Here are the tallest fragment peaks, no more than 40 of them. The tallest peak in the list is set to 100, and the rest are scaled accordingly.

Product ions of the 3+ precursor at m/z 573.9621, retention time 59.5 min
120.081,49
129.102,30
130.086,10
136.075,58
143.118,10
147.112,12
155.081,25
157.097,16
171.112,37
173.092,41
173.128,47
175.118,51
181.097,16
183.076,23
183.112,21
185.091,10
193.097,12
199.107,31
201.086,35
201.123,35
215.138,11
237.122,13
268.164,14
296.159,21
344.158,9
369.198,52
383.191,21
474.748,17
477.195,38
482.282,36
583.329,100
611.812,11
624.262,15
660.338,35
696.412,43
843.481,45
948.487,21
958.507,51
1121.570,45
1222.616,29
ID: EALSPTYDFITLGHR
Conf.: 0.99
Molecular formula: C78H118N20O24; Explained intensity: 86%; Neutral mass: 1718.864 Da; Residues the ladder does not order: E1-A2, L3-S4, G13-H14
Fragment assignments:
| m/z | ion |
|---|---|
| 120.081 | imm. F |
| 136.075 | imm. Y |
| 143.118 | int LG-CO |
| 157.097 | int SP-CO |
| 171.112 | int LG |
| 173.092 | a2+ |
| 173.128 | int LS-CO |
| 175.118 | y1+ |
| 181.097 | int PT-H2O |
| 183.076 | b2-H2O+ |
| 183.112 | int LS-H2O |
| 185.091 | int SP |
| 199.107 | int PT |
| 201.086 | b2+ |
| 201.123 | int LS |
| 215.138 | int IT |
| 296.159 | b3-H2O+ |
| 369.198 | y3+ |
| 383.191 | b4-H2O+ |
| 477.195 | int PTYD |
| 482.282 | y4+ |
| 583.329 | y5+ |
| 611.812 | y10++ |
| 624.262 | int PTYDF |
| 660.338 | y11++ |
| 696.412 | y6+ |
| 843.481 | y7+ |
| 958.507 | y8+ |
| 1121.570 | y9+ |
| 1222.616 | y10+ |

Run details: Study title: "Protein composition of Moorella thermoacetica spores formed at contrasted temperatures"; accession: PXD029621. The sample under study is from Moorella thermoacetica ATCC 39073. Sample details: strain: ATCC 39073; material: spores; treatment: sporulation at 55 °C; medium: meat liver agar; extract: total spore protein extract. The protease here was trypsin. Instrument: Exactive Plus, HCD.